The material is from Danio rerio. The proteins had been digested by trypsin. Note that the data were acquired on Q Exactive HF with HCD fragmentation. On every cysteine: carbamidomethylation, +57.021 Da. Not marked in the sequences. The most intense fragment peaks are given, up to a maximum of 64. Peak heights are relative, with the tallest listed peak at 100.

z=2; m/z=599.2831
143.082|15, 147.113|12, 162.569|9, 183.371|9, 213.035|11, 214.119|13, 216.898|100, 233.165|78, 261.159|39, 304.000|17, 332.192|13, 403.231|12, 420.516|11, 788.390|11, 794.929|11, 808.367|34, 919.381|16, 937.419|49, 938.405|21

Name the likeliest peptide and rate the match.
{"FLEGSMNSANK": "99%"}

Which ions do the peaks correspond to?
147.113 [y1] | 332.192 [y3] | 808.367 [y8] | 261.159 [b2] | 937.419 [b9] | 919.381 [b9-18] | 233.165 [a2]

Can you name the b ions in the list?
b2 and b9.